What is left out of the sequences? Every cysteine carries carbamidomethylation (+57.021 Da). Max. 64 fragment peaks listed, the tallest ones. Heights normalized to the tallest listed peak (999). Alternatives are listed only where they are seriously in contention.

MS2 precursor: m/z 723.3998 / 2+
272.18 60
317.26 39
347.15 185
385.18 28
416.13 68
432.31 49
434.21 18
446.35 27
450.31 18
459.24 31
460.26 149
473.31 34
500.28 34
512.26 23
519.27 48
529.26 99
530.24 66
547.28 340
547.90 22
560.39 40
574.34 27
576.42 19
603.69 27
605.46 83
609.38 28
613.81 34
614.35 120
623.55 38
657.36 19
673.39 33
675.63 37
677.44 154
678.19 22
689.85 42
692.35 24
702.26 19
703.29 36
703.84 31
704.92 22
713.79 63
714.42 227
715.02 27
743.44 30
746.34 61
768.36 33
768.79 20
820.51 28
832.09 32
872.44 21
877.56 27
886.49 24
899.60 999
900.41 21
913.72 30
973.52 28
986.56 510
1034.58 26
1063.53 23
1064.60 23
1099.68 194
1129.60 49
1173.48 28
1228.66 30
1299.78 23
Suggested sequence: FAQLSPELSGVVAK [99%]
Chemical formula: C66H108N16O20; Theoretical neutral mass: 1444.7926 Da; Intensity explained: 70%; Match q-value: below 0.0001; Source protein: Uncharacterized protein (AB1Y20_003908, A0AB34J558); Residues: 998-1011; Observed mass: 1444.785 Da; Order taken from the database: F1-A2, P6-E7, G10-V11
Labelled peaks: 317.26: y3 | 347.15: b3 | 432.31: a4 | 460.26: b4 | 473.31: y5 | 519.27: a5 | 529.26: b5-H2O | 547.28: b5 | 560.39: y6 | 605.46: y12-H2O++ | 614.35: y12++ | 673.39: y7 | 714.42: precursor-H2O++ | 886.49: b8 | 899.60: y9 | 900.41: y9 13C | 973.52: b9 | 986.56: y10 | 1099.68: y11 | 1129.60: b11 | 1228.66: b12 | 1299.78: b13

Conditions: The sample was obtained from Prymnesium parvum. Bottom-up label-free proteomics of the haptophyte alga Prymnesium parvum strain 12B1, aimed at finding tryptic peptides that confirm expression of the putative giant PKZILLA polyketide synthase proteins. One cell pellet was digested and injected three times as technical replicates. Experimental condition: strain: 12B1; material: lyophilized cell pellet; extract: tryptic peptides (urea/SDS lysate). The proteins underwent trypsin digestion. Note that the data were acquired on Orbitrap Fusion with CID fragmentation. Fragments were measured at unit resolution, so match them within 0.5 m/z.